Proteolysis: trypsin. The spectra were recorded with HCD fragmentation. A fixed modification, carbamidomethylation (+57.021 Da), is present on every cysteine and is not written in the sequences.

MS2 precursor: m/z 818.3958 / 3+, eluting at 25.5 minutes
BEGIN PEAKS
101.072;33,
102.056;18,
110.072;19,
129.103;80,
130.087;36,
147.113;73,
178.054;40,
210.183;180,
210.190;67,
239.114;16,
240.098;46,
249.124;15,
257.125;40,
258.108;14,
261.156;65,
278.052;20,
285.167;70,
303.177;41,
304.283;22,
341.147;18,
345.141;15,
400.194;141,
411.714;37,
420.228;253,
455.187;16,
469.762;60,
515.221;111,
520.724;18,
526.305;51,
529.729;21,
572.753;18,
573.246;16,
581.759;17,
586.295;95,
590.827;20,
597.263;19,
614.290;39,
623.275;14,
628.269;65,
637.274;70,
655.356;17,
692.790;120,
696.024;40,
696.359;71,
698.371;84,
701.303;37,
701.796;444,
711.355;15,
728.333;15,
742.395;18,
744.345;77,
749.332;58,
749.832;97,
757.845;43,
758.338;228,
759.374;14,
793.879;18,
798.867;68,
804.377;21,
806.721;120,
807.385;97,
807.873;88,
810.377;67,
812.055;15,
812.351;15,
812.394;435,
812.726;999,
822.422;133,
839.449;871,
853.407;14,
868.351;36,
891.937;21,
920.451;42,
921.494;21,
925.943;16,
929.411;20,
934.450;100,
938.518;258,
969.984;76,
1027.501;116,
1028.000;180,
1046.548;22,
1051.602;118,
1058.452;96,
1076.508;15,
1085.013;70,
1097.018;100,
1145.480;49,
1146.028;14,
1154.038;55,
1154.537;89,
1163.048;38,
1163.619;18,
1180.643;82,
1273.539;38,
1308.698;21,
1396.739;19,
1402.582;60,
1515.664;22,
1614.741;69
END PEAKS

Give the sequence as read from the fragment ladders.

The precursor ion (m/z 818.3958, charge 3+) has a neutral mass of 2452.166 Da.

y-ion ladder, read starting at the C-terminus, from H2O plus a proton (19.018):
y1 147.113: +128.095 = K
y2 261.156: +114.043 = N
y ion 586.295: +325.139 = unidentified residues
y ion 742.395: +156.100 = R
y ion 839.449: +97.054 = P
y ion 938.518: +99.069 = V
y ion 1051.602: +113.084 = L/I
y ion 1180.643: +129.041 = E
y ion 1308.698: +128.055 = Q
Final y -> MH+: 1144.47 = unidentified residues

b series (read from the N-terminus; start 1.007, a proton):
b2 285.167: +284.160 = possibly Q + R (order not shown)
b3 400.194: +115.027 = maybe D
b4 515.221: +115.027 = D
b5 614.290: +99.069 = V
b ion 728.333: +114.043 = maybe N, or G + G
b ion 929.411: +201.078 = possibly N + S (order not shown)
b ion 1058.452: +129.041 = E
b ion 1145.480: +87.028 = S
b ion 1273.539: +128.059 = Q
b ion 1402.582: +129.043 = E
b ion 1515.664: +113.082 = L/I
b ion 1614.741: +99.077 = V

Putting the steps together: [gap 284.160][gap 115.027]DV[gap 114.043][gap 201.078]ESQELVPR[gap 325.139]NK. This is not a full sequence. Mass does not tell L from I, so L stands for either.

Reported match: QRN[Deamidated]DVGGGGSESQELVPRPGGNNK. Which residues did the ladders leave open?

- QR: calculated 284.160, observed 284.160
- N[Deamidated]: calculated 115.027, observed 115.027
- GG: calculated 114.043, observed 114.043
- GGS: calculated 201.075, observed 201.078
- PGGN: calculated 325.139, observed 325.139
Total: 2452.169 Da calculated, 2452.166 Da from the precursor.

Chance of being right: 0.99
Fragment matches: a1 = 101.072 | Imm-E = 102.056 | y1-H2O = 129.103 | y1-NH3 = 130.087 | y1 = 147.113 | internal-QE-H2O = 240.098 | internal-QE = 258.108 | y2 = 261.156 | b2 = 285.167 | internal-ESQ = 345.141 | b3 = 400.194 | y8-NH3^2 = 411.714 | y8^2 = 420.228 | y9^2 = 469.762 | b4 = 515.221 | b11-H2O^2 = 520.724 | y10^2 = 526.305 | b11^2 = 529.729 | b12^2 = 573.246 | y6 = 586.295 | y11^2 = 590.827 | b5-NH3 = 597.263 | b5 = 614.290 | b13-H2O^2 = 628.269 | b13^2 = 637.274 | b14-H2O^2 = 692.790 | y13^2 = 698.371 | b14^2 = 701.796 | b7 = 728.333 | y7 = 742.395 | b15-H2O^2 = 749.332 | b15-H2O^2 iso1 = 749.832 | b15^2 = 758.338 | b16-H2O^2 = 798.867 | b16^2 = 807.873 | prec-H2O^3 = 812.394 | prec-NH3^3 = 812.726 | y8-NH3 = 822.422 | y8 = 839.449 | y18^2 = 891.937 | y19^2 = 920.451 | y9-NH3 = 921.494 | b18-NH3^2 = 925.943 | b10 = 929.411 | b18^2 = 934.450 | y9 = 938.518 | y20^2 = 969.984 | y21^2 = 1027.501 | y21^2 iso1 = 1028.000 | y10 = 1051.602 | b11 = 1058.452 | y22-NH3^2 = 1076.508 | y22^2 = 1085.013 | b22^2 = 1097.018 | b12 = 1145.480 | b23^2 = 1154.038 | b23^2 iso1 = 1154.537 | y11-NH3 = 1163.619 | y11 = 1180.643 | b13 = 1273.539 | y12 = 1308.698 | b14 = 1402.582 | b15 = 1515.664 | b16 = 1614.741